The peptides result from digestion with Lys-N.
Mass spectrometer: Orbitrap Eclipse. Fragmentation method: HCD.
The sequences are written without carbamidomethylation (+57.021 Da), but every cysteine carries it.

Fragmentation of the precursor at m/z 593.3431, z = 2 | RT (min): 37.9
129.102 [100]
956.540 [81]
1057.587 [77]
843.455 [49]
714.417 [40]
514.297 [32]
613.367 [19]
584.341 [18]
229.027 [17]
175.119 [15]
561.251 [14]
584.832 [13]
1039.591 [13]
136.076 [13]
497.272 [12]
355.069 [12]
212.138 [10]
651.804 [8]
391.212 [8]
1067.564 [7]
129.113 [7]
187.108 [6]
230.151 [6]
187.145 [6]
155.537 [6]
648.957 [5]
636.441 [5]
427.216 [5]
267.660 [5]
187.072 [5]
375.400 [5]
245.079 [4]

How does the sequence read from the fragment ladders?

The precursor has m/z 593.3431 and charge 2+, which gives a neutral mass of 1184.672 Da.

y series | from C-terminus | start H2O + H+ (19.018):
y1 175.119: +156.101 = R
y? 514.297: +339.178 = a gap of unknown composition
y? 613.367: +99.070 = V
y? 714.417: +101.050 = T
y? 843.455: +129.038 = E
y? 956.540: +113.085 = L/I
y? 1057.587: +101.047 = T
From the end of the y ladder to the whole peptide (MH+): 128.09 = K

The steps fix KTLETV[339.178]R, where a mass stands for residues that they leave open. Read L as L or I.

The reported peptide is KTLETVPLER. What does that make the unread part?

- PLE: calculated 339.179, observed 339.178
The whole peptide comes to 1184.676 Da, against 1184.672 measured.

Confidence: very high
Assigned peaks: immonium R at 129.113, y1 at 175.119, b2-H2O at 212.138, b2 at 230.151, ETVP internal at 427.216, y4-NH3 at 497.272, y4 at 514.297, precursor-H2O 2+ at 584.341, precursor-NH3 2+ at 584.832, y5 at 613.367, y6 at 714.417, y7 at 843.455, y8 at 956.540, y9 at 1057.587